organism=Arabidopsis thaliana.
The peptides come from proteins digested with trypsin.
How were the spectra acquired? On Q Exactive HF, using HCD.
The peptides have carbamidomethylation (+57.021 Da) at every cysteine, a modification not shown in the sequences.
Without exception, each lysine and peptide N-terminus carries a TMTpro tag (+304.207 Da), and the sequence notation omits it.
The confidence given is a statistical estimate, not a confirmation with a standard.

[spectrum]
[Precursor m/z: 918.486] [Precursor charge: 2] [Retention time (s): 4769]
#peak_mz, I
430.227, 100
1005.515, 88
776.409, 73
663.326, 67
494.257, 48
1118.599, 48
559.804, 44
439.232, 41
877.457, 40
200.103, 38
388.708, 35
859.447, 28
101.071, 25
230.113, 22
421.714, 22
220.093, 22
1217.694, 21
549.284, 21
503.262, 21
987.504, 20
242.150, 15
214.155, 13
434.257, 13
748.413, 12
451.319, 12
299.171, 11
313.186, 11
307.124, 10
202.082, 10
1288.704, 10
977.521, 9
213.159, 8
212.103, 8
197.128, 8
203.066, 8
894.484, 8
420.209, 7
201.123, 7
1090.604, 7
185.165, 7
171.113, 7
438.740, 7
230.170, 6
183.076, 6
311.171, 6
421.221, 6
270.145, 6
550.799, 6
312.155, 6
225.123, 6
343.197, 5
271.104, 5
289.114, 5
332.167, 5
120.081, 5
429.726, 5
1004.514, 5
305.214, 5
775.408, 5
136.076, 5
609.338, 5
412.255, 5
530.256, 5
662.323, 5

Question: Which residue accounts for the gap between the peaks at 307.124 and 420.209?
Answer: Gap of 113.085 observed, consistent with residue mass 113.084 for leucine or isoleucine (L/I).

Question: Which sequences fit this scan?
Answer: EDNLTQLVAQLSSN
Confidence in the match: 99%
Next best: none found

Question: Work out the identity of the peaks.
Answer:
| m/z | ion |
|---|---|
| 220.093 | y_2 |
| 307.124 | y_3 |
| 420.209 | y_4 |
| 434.257 | b_1 |
| 549.284 | b_2 |
| 663.326 | b_3 |
| 776.409 | b_4 |
| 877.457 | b_5 |
| 1005.515 | b_6 |
| 1118.599 | b_7 |
| 1288.704 | b_9 |
| 202.082 | y_2-H2O |
| 203.066 | y_2-NH3 |
| 289.114 | y_3-H2O |
| 530.256 | y_5-H2O |
| 859.447 | b_5-H2O |
| 987.504 | b_6-H2O |
| 748.413 | a_4 |
| 977.521 | a_6 |
| 1090.604 | a_7 |
| 171.113 | int. VA |
| 185.165 | int. LV-CO |
| 200.103 | int. AQ |
| 201.123 | int. LS |
| 212.103 | int. TQ-H2O |
| 213.159 | int. LV |
| 214.155 | int. QL-CO |
| 230.113 | int. TQ |
| 242.150 | int. QL |
| 299.171 | int. VAQ |
| 313.186 | int. AQL |
| 343.197 | int. LTQ |
| 412.255 | int. QLVA |
| 101.071 | imm(Q) |
| 305.214 | cleaved tag |

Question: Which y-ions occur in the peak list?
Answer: y2, y3 and y4.

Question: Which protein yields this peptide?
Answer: Aminopeptidase M1 (APM1, Q8VZH2), residues 866 to 879 (shared; other genes: 1).

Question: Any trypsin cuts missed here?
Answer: No missed cleavages.

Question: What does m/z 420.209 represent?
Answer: The peak at m/z 420.209 is assigned to y_4, which represents the last 4 residues (LSSN), charge 1+.